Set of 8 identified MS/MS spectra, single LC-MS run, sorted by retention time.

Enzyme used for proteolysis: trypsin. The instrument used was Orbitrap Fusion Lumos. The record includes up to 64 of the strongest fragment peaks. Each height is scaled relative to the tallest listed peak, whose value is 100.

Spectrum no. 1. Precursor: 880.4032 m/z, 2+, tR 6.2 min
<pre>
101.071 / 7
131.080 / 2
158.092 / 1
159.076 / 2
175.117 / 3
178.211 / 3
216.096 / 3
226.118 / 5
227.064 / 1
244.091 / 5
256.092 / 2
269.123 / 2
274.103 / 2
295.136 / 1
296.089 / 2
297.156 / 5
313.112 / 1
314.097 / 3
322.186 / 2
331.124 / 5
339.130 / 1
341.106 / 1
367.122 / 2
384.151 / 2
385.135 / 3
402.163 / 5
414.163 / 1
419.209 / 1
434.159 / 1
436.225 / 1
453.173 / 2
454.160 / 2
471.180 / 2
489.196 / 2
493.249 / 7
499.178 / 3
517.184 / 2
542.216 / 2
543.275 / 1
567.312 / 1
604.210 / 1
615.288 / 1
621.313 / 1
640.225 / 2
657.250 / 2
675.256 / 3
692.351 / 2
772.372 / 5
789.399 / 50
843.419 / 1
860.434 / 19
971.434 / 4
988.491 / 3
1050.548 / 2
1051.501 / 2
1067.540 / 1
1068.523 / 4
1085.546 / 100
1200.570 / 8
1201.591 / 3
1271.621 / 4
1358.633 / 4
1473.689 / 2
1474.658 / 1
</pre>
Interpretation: ASQDSADPQAPAQGNFR
Estimated probability: 99%
Close rivals: none in contention
Molecular formula: C72H110N24O28 | Monoisotopic mass: 1758.7921 Da | Residues the ladder does not order: A1-S2
Marked peaks:
<pre>
101.071 / 7 imm. Q
131.080 / 2 a2
158.092 / 1 y1-NH3
159.076 / 2 b2
175.117 / 3 y1
178.211 / 3 unknown
216.096 / 3 SQ internal
226.118 / 5 PQ internal
227.064 / 1 unknown
244.091 / 5 QD internal
256.092 / 2 DSA-H2O internal
269.123 / 2 b3-H2O
274.103 / 2 DSA internal
295.136 / 1 unknown
296.089 / 2 unknown
297.156 / 5 PQA internal
313.112 / 1 SQD-H2O internal
314.097 / 3 unknown
322.186 / 2 y2
331.124 / 5 SQD internal
339.130 / 1 unknown
341.106 / 1 unknown
367.122 / 2 unknown
384.151 / 2 b4-H2O
385.135 / 3 b4-NH3
402.163 / 5 b4
414.163 / 1 unknown
419.209 / 1 y3-NH3
434.159 / 1 unknown
436.225 / 1 y3
453.173 / 2 unknown
454.160 / 2 unknown
471.180 / 2 b5-H2O
489.196 / 2 b5
493.249 / 7 y4
499.178 / 3 unknown
517.184 / 2 unknown
542.216 / 2 b6-H2O
543.275 / 1 y10++
567.312 / 1 unknown
604.210 / 1 unknown
615.288 / 1 PAQGNF internal
621.313 / 1 y5
640.225 / 2 unknown
657.250 / 2 b7-H2O
675.256 / 3 b7
692.351 / 2 y6
772.372 / 5 y7-NH3
789.399 / 50 y7
843.419 / 1 y8-NH3
860.434 / 19 y8
971.434 / 4 unknown
988.491 / 3 y9
1050.548 / 2 unknown
1051.501 / 2 unknown
1067.540 / 1 unknown
1068.523 / 4 y10-NH3
1085.546 / 100 y10
1200.570 / 8 y11
1201.591 / 3 unknown
1271.621 / 4 y12
1358.633 / 4 y13
1473.689 / 2 y14
1474.658 / 1 unknown
</pre>

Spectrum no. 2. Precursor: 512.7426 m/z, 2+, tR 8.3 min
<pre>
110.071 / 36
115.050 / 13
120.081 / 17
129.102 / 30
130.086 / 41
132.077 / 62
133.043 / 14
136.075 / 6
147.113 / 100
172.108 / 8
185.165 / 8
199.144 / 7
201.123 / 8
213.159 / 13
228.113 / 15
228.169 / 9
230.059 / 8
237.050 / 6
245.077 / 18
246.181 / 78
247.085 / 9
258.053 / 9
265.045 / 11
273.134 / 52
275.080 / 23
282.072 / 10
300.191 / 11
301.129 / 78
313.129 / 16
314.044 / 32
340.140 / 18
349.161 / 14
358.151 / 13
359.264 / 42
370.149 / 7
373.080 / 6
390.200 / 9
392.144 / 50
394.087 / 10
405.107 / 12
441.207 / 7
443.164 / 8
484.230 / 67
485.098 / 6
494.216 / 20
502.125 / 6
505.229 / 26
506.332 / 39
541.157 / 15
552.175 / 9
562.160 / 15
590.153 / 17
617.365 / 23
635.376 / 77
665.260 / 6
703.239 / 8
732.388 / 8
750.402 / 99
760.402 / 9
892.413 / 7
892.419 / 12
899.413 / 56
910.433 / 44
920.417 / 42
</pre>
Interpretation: NC[Carbamidomethyl]DEFLVK
Estimated probability: 99%
Close rivals: none in contention
Molecular formula: C44H69N11O15S | Monoisotopic mass: 1023.4695 Da | Residues the ladder does not order: none
Marked peaks:
<pre>
110.071 / 36 unknown
115.050 / 13 unknown
120.081 / 17 imm. F
129.102 / 30 y1-H2O
130.086 / 41 y1-NH3
132.077 / 62 unknown
133.043 / 14 imm. C(cam)
136.075 / 6 unknown
147.113 / 100 y1
172.108 / 8 unknown
185.165 / 8 LV-CO internal
199.144 / 7 unknown
201.123 / 8 unknown
213.159 / 13 LV internal
228.113 / 15 unknown
228.169 / 9 y2-H2O
230.059 / 8 unknown
237.050 / 6 unknown
245.077 / 18 DE internal
246.181 / 78 y2
247.085 / 9 a2
258.053 / 9 b2-NH3
265.045 / 11 unknown
273.134 / 52 unknown
275.080 / 23 b2
282.072 / 10 unknown
300.191 / 11 unknown
301.129 / 78 unknown
313.129 / 16 unknown
314.044 / 32 unknown
340.140 / 18 unknown
349.161 / 14 unknown
358.151 / 13 unknown
359.264 / 42 y3
370.149 / 7 unknown
373.080 / 6 b3-NH3
390.200 / 9 EFL internal
392.144 / 50 DEF internal
394.087 / 10 unknown
405.107 / 12 C[Carbamidomethyl]DE internal
441.207 / 7 unknown
443.164 / 8 unknown
484.230 / 67 unknown
485.098 / 6 unknown
494.216 / 20 unknown
502.125 / 6 b4-NH3
505.229 / 26 DEFL internal
506.332 / 39 y4
541.157 / 15 unknown
552.175 / 9 C[Carbamidomethyl]DEF internal
562.160 / 15 unknown
590.153 / 17 unknown
617.365 / 23 y5-H2O
635.376 / 77 y5
665.260 / 6 unknown
703.239 / 8 unknown
732.388 / 8 y6-H2O
750.402 / 99 y6
760.402 / 9 unknown
892.413 / 7 unknown
892.419 / 12 y7-H2O
899.413 / 56 unknown
910.433 / 44 y7
920.417 / 42 unknown
</pre>

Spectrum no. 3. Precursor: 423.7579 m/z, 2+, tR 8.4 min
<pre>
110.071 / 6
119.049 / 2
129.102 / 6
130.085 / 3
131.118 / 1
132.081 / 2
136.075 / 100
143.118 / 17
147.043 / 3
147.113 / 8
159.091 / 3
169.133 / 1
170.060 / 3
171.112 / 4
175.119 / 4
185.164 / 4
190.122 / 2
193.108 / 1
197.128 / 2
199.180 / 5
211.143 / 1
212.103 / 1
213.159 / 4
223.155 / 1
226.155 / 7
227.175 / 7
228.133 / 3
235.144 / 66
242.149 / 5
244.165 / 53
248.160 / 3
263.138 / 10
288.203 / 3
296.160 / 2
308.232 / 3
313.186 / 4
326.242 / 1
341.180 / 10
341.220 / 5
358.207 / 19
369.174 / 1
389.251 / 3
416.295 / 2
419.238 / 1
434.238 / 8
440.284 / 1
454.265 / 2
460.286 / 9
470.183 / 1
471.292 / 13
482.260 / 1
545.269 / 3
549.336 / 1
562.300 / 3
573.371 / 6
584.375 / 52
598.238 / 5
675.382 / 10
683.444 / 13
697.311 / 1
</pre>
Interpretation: YVLLNPK
Estimated probability: 99%
Close rivals: none in contention
Molecular formula: C41H67N9O10 | Monoisotopic mass: 845.5011 Da | Residues the ladder does not order: none
Marked peaks:
<pre>
110.071 / 6 unknown
119.049 / 2 unknown
129.102 / 6 y1-H2O
130.085 / 3 y1-NH3
131.118 / 1 unknown
132.081 / 2 unknown
136.075 / 100 imm. Y
143.118 / 17 unknown
147.043 / 3 unknown
147.113 / 8 y1
159.091 / 3 unknown
169.133 / 1 unknown
170.060 / 3 unknown
171.112 / 4 unknown
175.119 / 4 unknown
185.164 / 4 VL-CO internal
190.122 / 2 unknown
193.108 / 1 unknown
197.128 / 2 unknown
199.180 / 5 LL-CO internal
211.143 / 1 unknown
212.103 / 1 NP internal
213.159 / 4 VL internal
223.155 / 1 unknown
226.155 / 7 y2-H2O
227.175 / 7 LL internal
228.133 / 3 LN internal
235.144 / 66 a2
242.149 / 5 unknown
244.165 / 53 y2
248.160 / 3 unknown
263.138 / 10 b2
288.203 / 3 unknown
296.160 / 2 unknown
308.232 / 3 unknown
313.186 / 4 unknown
326.242 / 1 VLL internal
341.180 / 10 y3-NH3
341.220 / 5 LLN internal
358.207 / 19 y3
369.174 / 1 unknown
389.251 / 3 unknown
416.295 / 2 unknown
419.238 / 1 unknown
434.238 / 8 unknown
440.284 / 1 VLLN internal
454.265 / 2 y4-NH3
460.286 / 9 unknown
470.183 / 1 unknown
471.292 / 13 y4
482.260 / 1 unknown
545.269 / 3 unknown
549.336 / 1 unknown
562.300 / 3 unknown
573.371 / 6 unknown
584.375 / 52 y5
598.238 / 5 unknown
675.382 / 10 unknown
683.444 / 13 y6
697.311 / 1 unknown
</pre>

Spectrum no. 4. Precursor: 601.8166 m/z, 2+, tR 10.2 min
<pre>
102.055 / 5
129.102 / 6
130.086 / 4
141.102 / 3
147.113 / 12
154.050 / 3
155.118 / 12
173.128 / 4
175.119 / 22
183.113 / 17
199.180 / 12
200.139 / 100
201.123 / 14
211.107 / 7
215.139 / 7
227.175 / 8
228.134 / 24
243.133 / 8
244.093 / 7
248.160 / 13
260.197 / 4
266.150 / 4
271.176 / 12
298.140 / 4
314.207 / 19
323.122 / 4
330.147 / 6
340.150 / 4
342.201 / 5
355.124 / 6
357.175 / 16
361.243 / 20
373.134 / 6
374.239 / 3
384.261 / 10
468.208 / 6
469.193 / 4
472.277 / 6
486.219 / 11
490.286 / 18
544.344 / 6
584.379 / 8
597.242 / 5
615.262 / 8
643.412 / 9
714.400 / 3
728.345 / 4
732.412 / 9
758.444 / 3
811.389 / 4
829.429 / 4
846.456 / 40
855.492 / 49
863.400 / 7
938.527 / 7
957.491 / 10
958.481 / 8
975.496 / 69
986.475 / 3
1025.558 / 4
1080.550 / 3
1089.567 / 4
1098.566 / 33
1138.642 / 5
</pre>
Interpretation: NLENELELTK
Estimated probability: 99%
Close rivals: none in contention
Molecular formula: C51H87N13O20 | Monoisotopic mass: 1201.6190 Da | Residues the ladder does not order: N1-L2, E5-L6
Marked peaks:
<pre>
102.055 / 5 imm. E
129.102 / 6 y1-H2O
130.086 / 4 y1-NH3
141.102 / 3 unknown
147.113 / 12 y1
154.050 / 3 unknown
155.118 / 12 unknown
173.128 / 4 unknown
175.119 / 22 unknown
183.113 / 17 unknown
199.180 / 12 unknown
200.139 / 100 a2
201.123 / 14 unknown
211.107 / 7 b2-NH3
215.139 / 7 LT internal
227.175 / 8 unknown
228.134 / 24 b2
243.133 / 8 LE internal
244.093 / 7 EN internal
248.160 / 13 y2
260.197 / 4 unknown
266.150 / 4 unknown
271.176 / 12 unknown
298.140 / 4 unknown
314.207 / 19 unknown
323.122 / 4 unknown
330.147 / 6 unknown
340.150 / 4 b3-NH3
342.201 / 5 unknown
355.124 / 6 ENE-H2O internal
357.175 / 16 b3
361.243 / 20 y3
373.134 / 6 ENE internal
374.239 / 3 unknown
384.261 / 10 unknown
468.208 / 6 unknown
469.193 / 4 unknown
472.277 / 6 y4-H2O
486.219 / 11 LENE internal
490.286 / 18 y4
544.344 / 6 unknown
584.379 / 8 unknown
597.242 / 5 unknown
615.262 / 8 unknown
643.412 / 9 unknown
714.400 / 3 y6-H2O
728.345 / 4 unknown
732.412 / 9 y6
758.444 / 3 unknown
811.389 / 4 unknown
829.429 / 4 y7-NH3
846.456 / 40 y7
855.492 / 49 unknown
863.400 / 7 unknown
938.527 / 7 unknown
957.491 / 10 y8-H2O
958.481 / 8 unknown
975.496 / 69 y8
986.475 / 3 unknown
1025.558 / 4 unknown
1080.550 / 3 unknown
1089.567 / 4 unknown
1098.566 / 33 unknown
1138.642 / 5 unknown
</pre>

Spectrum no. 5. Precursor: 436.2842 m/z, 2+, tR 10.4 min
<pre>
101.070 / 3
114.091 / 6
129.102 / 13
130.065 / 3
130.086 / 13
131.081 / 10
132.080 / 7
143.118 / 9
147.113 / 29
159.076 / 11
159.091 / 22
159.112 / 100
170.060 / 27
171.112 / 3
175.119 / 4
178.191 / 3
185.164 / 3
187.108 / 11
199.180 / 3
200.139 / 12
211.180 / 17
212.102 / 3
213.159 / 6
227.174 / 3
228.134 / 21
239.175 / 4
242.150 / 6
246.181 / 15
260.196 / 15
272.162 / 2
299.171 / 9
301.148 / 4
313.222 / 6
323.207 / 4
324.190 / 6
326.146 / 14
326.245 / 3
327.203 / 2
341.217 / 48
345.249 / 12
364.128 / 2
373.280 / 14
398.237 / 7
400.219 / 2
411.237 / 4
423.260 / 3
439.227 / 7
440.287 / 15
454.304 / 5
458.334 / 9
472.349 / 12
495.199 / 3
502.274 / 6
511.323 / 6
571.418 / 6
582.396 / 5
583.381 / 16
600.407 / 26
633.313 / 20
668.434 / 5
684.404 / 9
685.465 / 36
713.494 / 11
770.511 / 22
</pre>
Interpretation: TGIQVLLK
Estimated probability: 99%
Close rivals: none in contention
Molecular formula: C40H74N10O11 | Monoisotopic mass: 870.5539 Da | Residues the ladder does not order: none
Marked peaks:
<pre>
101.070 / 3 imm. Q
114.091 / 6 unknown
129.102 / 13 y1-H2O
130.065 / 3 unknown
130.086 / 13 y1-NH3
131.081 / 10 a2
132.080 / 7 unknown
143.118 / 9 unknown
147.113 / 29 y1
159.076 / 11 b2
159.091 / 22 unknown
159.112 / 100 unknown
170.060 / 27 unknown
171.112 / 3 unknown
175.119 / 4 unknown
178.191 / 3 unknown
185.164 / 3 unknown
187.108 / 11 unknown
199.180 / 3 unknown
200.139 / 12 unknown
211.180 / 17 unknown
212.102 / 3 unknown
213.159 / 6 unknown
227.174 / 3 unknown
228.134 / 21 unknown
239.175 / 4 unknown
242.150 / 6 unknown
246.181 / 15 unknown
260.196 / 15 y2
272.162 / 2 b3
299.171 / 9 GIQ internal
301.148 / 4 unknown
313.222 / 6 unknown
323.207 / 4 unknown
324.190 / 6 unknown
326.146 / 14 unknown
326.245 / 3 VLL internal
327.203 / 2 unknown
341.217 / 48 IQV internal
345.249 / 12 unknown
364.128 / 2 unknown
373.280 / 14 y3
398.237 / 7 GIQV internal
400.219 / 2 b4
411.237 / 4 unknown
423.260 / 3 unknown
439.227 / 7 unknown
440.287 / 15 unknown
454.304 / 5 IQVL internal
458.334 / 9 unknown
472.349 / 12 y4
495.199 / 3 unknown
502.274 / 6 unknown
511.323 / 6 unknown
571.418 / 6 unknown
582.396 / 5 unknown
583.381 / 16 y5-NH3
600.407 / 26 y5
633.313 / 20 unknown
668.434 / 5 unknown
684.404 / 9 unknown
685.465 / 36 unknown
713.494 / 11 y6
770.511 / 22 y7
</pre>

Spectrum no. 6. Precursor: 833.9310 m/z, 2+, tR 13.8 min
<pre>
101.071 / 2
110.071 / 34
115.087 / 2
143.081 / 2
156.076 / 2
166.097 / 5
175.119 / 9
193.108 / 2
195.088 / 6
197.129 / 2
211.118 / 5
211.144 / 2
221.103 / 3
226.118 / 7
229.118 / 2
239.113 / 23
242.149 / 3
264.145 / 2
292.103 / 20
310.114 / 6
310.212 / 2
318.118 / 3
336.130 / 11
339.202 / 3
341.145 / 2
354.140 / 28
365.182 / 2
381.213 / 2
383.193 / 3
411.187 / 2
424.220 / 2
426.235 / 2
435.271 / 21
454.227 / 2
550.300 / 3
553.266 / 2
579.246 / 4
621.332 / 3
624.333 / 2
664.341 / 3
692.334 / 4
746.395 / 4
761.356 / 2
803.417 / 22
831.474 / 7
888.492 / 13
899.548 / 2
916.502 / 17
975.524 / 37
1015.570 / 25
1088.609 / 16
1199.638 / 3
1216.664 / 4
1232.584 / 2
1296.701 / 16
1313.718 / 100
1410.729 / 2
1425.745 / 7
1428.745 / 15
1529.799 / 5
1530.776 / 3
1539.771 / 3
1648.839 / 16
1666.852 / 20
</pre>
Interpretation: HTDPQISGPLADLFR
Estimated probability: 99%
Close rivals: none in contention
Molecular formula: C74H115N21O23 | Monoisotopic mass: 1665.8475 Da | Residues the ladder does not order: P9-L10, L13-F14
Marked peaks:
<pre>
101.071 / 2 imm. Q
110.071 / 34 imm. H
115.087 / 2 unknown
143.081 / 2 unknown
156.076 / 2 unknown
166.097 / 5 unknown
175.119 / 9 y1
193.108 / 2 unknown
195.088 / 6 unknown
197.129 / 2 unknown
211.118 / 5 a2
211.144 / 2 PL internal
221.103 / 3 b2-H2O
226.118 / 7 PQ internal
229.118 / 2 DL internal
239.113 / 23 b2
242.149 / 3 QI internal
264.145 / 2 unknown
292.103 / 20 unknown
310.114 / 6 unknown
310.212 / 2 unknown
318.118 / 3 unknown
336.130 / 11 b3-H2O
339.202 / 3 PQI internal
341.145 / 2 DPQ internal
354.140 / 28 b3
365.182 / 2 unknown
381.213 / 2 unknown
383.193 / 3 unknown
411.187 / 2 unknown
424.220 / 2 unknown
426.235 / 2 PQIS internal
435.271 / 21 y3
454.227 / 2 DPQI internal
550.300 / 3 y4
553.266 / 2 unknown
579.246 / 4 b5
621.332 / 3 y5
624.333 / 2 unknown
664.341 / 3 b13-H2O++
692.334 / 4 b6
746.395 / 4 unknown
761.356 / 2 b7-H2O
803.417 / 22 unknown
831.474 / 7 y7
888.492 / 13 y8
899.548 / 2 unknown
916.502 / 17 unknown
975.524 / 37 y9
1015.570 / 25 unknown
1088.609 / 16 y10
1199.638 / 3 y11-NH3
1216.664 / 4 y11
1232.584 / 2 b12
1296.701 / 16 y12-NH3
1313.718 / 100 y12
1410.729 / 2 y13-H2O
1425.745 / 7 unknown
1428.745 / 15 y13
1529.799 / 5 y14
1530.776 / 3 unknown
1539.771 / 3 unknown
1648.839 / 16 unknown
1666.852 / 20 parent
</pre>

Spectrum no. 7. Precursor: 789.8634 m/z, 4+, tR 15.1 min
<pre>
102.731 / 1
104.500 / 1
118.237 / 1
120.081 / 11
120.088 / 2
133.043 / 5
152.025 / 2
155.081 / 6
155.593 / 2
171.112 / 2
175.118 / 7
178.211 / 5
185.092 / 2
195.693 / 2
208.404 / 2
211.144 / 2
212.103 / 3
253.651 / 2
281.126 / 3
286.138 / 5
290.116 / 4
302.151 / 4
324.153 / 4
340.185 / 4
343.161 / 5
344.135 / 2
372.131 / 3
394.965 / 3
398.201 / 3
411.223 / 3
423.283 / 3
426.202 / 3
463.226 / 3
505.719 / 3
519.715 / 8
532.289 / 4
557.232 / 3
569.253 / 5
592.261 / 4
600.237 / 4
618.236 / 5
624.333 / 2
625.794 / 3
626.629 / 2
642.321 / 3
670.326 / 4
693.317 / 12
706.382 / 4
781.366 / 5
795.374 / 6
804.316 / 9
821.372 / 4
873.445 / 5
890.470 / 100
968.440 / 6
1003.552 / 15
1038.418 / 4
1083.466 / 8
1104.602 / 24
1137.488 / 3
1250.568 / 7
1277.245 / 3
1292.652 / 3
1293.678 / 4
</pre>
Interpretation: MDFSHWPHVLPLEPGGC[Carbamidomethyl]IDFQTENSSR
Estimated probability: 99%
Close rivals: none in contention
Molecular formula: C139H202N38O43S2 | Monoisotopic mass: 3155.4229 Da | Residues the ladder does not order: M1-H5, P7-H8, P11-E13, P14-I18, N24-S26
Marked peaks:
<pre>
102.731 / 1 unknown
104.500 / 1 unknown
118.237 / 1 unknown
120.081 / 11 imm. F
120.088 / 2 unknown
133.043 / 5 imm. C(cam)
152.025 / 2 unknown
155.081 / 6 unknown
155.593 / 2 unknown
171.112 / 2 unknown
175.118 / 7 y1
178.211 / 5 unknown
185.092 / 2 unknown
195.693 / 2 unknown
208.404 / 2 unknown
211.144 / 2 unknown
212.103 / 3 PGG internal
253.651 / 2 unknown
281.126 / 3 unknown
286.138 / 5 unknown
290.116 / 4 unknown
302.151 / 4 unknown
324.153 / 4 unknown
340.185 / 4 PLE internal
343.161 / 5 unknown
344.135 / 2 unknown
372.131 / 3 PGGC[Carbamidomethyl] internal
394.965 / 3 unknown
398.201 / 3 unknown
411.223 / 3 unknown
423.283 / 3 unknown
426.202 / 3 unknown
463.226 / 3 y4
505.719 / 3 unknown
519.715 / 8 b8++
532.289 / 4 unknown
557.232 / 3 unknown
569.253 / 5 b9++
592.261 / 4 y5
600.237 / 4 unknown
618.236 / 5 b5
624.333 / 2 unknown
625.794 / 3 b10++
626.629 / 2 unknown
642.321 / 3 unknown
670.326 / 4 unknown
693.317 / 12 y6
706.382 / 4 unknown
781.366 / 5 unknown
795.374 / 6 b13++
804.316 / 9 b6
821.372 / 4 y7
873.445 / 5 unknown
890.470 / 100 unknown
968.440 / 6 y8
1003.552 / 15 unknown
1038.418 / 4 b8
1083.466 / 8 y9
1104.602 / 24 unknown
1137.488 / 3 b9
1250.568 / 7 b10
1277.245 / 3 unknown
1292.652 / 3 unknown
1293.678 / 4 unknown
</pre>

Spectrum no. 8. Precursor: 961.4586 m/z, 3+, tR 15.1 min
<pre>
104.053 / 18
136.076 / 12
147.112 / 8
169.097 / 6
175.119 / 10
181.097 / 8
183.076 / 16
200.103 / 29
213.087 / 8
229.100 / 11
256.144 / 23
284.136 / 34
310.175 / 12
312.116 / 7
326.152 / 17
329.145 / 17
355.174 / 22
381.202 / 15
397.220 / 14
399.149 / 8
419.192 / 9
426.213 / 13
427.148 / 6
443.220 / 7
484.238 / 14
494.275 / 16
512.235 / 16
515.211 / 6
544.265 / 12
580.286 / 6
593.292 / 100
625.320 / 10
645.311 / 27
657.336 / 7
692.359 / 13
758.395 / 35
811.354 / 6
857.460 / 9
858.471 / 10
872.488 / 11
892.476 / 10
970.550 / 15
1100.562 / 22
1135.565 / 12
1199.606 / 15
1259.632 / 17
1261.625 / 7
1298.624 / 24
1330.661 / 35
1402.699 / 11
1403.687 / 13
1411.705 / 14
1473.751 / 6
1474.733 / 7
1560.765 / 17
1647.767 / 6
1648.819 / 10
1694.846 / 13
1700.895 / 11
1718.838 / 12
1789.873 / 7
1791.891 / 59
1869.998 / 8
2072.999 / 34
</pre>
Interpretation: AQEADAGPAPWAASSAAAC[Carbamidomethyl]ELVLTTMHR
Estimated probability: 90%
Close rivals: none in contention
Molecular formula: C122H192N36O41S2 | Monoisotopic mass: 2881.3487 Da | Residues the ladder does not order: A1-Q2, A4-D5, A6-A9, P10-A17, C19-E20, M26-H27
Marked peaks:
<pre>
104.053 / 18 imm. M
136.076 / 12 unknown
147.112 / 8 unknown
169.097 / 6 unknown
175.119 / 10 y1
181.097 / 8 unknown
183.076 / 16 b2-NH3
200.103 / 29 b2
213.087 / 8 unknown
229.100 / 11 unknown
256.144 / 23 unknown
284.136 / 34 unknown
310.175 / 12 unknown
312.116 / 7 b3-NH3
326.152 / 17 unknown
329.145 / 17 b3
355.174 / 22 APW internal
381.202 / 15 unknown
397.220 / 14 unknown
399.149 / 8 unknown
419.192 / 9 unknown
426.213 / 13 APWA internal
427.148 / 6 unknown
443.220 / 7 y3
484.238 / 14 unknown
494.275 / 16 unknown
512.235 / 16 unknown
515.211 / 6 b5
544.265 / 12 y4
580.286 / 6 unknown
593.292 / 100 unknown
625.320 / 10 unknown
645.311 / 27 y5
657.336 / 7 unknown
692.359 / 13 unknown
758.395 / 35 y6
811.354 / 6 b9
857.460 / 9 y7
858.471 / 10 unknown
872.488 / 11 unknown
892.476 / 10 unknown
970.550 / 15 y8
1100.562 / 22 unknown
1135.565 / 12 unknown
1199.606 / 15 unknown
1259.632 / 17 y10
1261.625 / 7 unknown
1298.624 / 24 unknown
1330.661 / 35 y11
1402.699 / 11 unknown
1403.687 / 13 unknown
1411.705 / 14 unknown
1473.751 / 6 unknown
1474.733 / 7 unknown
1560.765 / 17 unknown
1647.767 / 6 unknown
1648.819 / 10 unknown
1694.846 / 13 unknown
1700.895 / 11 unknown
1718.838 / 12 unknown
1789.873 / 7 unknown
1791.891 / 59 unknown
1869.998 / 8 unknown
2072.999 / 34 unknown
</pre>